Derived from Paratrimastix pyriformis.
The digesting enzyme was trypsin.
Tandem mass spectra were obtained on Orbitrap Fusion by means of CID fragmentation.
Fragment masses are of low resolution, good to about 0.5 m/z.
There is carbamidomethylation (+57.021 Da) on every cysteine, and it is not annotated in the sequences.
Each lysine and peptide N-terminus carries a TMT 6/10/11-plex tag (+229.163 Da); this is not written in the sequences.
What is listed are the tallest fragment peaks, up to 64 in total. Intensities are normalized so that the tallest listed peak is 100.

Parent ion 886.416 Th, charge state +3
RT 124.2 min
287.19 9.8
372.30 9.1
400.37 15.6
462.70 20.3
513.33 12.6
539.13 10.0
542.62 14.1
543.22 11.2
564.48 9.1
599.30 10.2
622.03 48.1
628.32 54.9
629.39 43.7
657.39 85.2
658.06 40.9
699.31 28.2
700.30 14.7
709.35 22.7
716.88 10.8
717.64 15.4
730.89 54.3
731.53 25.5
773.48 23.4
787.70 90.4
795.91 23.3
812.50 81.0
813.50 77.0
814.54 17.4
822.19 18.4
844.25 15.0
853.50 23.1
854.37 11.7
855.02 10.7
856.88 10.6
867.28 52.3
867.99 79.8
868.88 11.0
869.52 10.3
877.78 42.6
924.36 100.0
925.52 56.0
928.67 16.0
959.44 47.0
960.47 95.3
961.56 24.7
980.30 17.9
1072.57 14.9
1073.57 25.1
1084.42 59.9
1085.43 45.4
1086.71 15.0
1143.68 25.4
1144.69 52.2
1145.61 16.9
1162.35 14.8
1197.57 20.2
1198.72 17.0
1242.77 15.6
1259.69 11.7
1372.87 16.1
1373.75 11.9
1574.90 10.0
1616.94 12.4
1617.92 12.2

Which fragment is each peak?
539.13 = y(4) | 699.31 = y(5) | 924.36 = y(7) | 462.70 = y(7)(2+) | 1084.42 = y(8) | 1197.57 = y(9) | 599.30 = y(9)(2+) | 822.19 = y(13)(2+) | 564.48 = b(7)(2+) | 1242.77 = b(8) | 622.03 = b(8)(2+) | 657.39 = b(9)(2+) | 730.89 = b(10)(2+) | 787.70 = b(11)(2+) | 867.28 = b(12)(2+) | 980.30 = b(14)(2+) | 1162.35 = b(17)(2+) | 869.52 = b(5)-NH3 | 700.30 = y(5)+i | 925.52 = y(7)+i | 1085.43 = y(8)+i | 1198.72 = y(9)+i

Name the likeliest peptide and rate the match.
HINYEQLDAFLCPQCGFCR [confident]